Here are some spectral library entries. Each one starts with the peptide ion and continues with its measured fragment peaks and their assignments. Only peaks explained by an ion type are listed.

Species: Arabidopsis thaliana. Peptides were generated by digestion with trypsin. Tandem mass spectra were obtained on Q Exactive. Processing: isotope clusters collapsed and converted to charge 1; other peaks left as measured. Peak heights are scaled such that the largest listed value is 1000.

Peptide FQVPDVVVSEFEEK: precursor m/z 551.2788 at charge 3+
m=120.080;h=74 imm. F
m=276.133;h=287 b2
m=276.154;h=86 y2
m=277.116;h=102 internal-EF
m=312.154;h=188 internal-VPD
m=375.201;h=244 b3
m=587.283;h=134 b5
m=686.347;h=537 b6
m=768.338;h=1000 y6
m=867.405;h=420 y7
P(correct): 99%

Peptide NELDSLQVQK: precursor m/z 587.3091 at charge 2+
m=147.113;h=102 y1
m=216.098;h=314 a2
m=226.082;h=245 b2-H2O
m=244.093;h=571 b2
m=257.160;h=64 y2-H2O
m=258.144;h=88 y2-NH3
m=357.177;h=112 b3
m=374.240;h=239 y3
m=444.209;h=164 internal-DSLQ
m=485.269;h=41 y4-NH3
m=502.298;h=107 y4
m=578.305;h=47 precursor-H2O^2
m=615.380;h=87 y5
m=702.414;h=279 y6
m=817.441;h=946 y7
m=913.500;h=153 y8-NH3
m=930.524;h=1000 y8
P(correct): 99%

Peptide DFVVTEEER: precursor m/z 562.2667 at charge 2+
m=120.081;h=17 imm. F
m=175.119;h=36 y1
m=235.107;h=417 a2
m=263.102;h=351 b2
m=304.161;h=99 y2
m=362.171;h=109 b3
m=433.202;h=20 y3
m=663.293;h=612 y5
m=762.362;h=1000 y6
m=861.430;h=506 y7
m=1008.500;h=242 y8
P(correct): 99%